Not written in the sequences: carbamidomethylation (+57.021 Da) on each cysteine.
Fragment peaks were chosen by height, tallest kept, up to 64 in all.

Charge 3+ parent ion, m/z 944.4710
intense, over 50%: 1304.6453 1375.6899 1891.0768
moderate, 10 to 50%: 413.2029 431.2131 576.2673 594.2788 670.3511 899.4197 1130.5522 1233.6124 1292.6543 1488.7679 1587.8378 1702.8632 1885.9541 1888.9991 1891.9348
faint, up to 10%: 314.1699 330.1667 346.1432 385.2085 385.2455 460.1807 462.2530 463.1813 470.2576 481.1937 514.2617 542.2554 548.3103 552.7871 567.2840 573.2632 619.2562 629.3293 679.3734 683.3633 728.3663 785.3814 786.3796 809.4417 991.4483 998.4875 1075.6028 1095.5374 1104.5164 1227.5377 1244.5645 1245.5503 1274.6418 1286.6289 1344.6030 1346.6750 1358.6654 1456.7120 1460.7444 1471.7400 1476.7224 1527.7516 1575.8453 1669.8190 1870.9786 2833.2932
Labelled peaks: y4 514.26, y6 +GV 670.35, y7 +D 785.38, y8 +N 899.42, y9 +V 998.49, y11 +DM 1244.56, y13 +LV 1456.71, y14 +A 1527.75, b4 385.25, b5 +Y 548.31, b10²⁺ 552.79, b11 +E 1233.61, b12 +A 1304.65, b13 +A 1375.69, b14 +L 1488.77, b15 +V 1587.84, b16 +D 1702.86, y11-NH3 1227.54, b12-H2O 1286.63, b13-NH3 1358.67, b14-NH3 1471.74, int(VDM) 346.14, int(EAAL) 385.21
Peptide call: TLGLYGKDQQEAALVDMVNDGVED(-18.01)LR
Assignment confidence: about even
Not ruled out: TLGLYGKDQQEAALVDMVNDGVE(-18.01)DLR (less likely)
These differ only in where the modification sits.
Observed mass: 2830.391 Da

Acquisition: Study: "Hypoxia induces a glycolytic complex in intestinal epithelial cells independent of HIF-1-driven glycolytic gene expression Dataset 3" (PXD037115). Sample: Homo sapiens. Sample details: strain: Caco-2; material: cells. Peptides were produced with trypsin as the protease. Note that the instrument was Q Exactive. Multiply charged fragments may be listed at their singly charged m/z, since the data were charge-deconvoluted.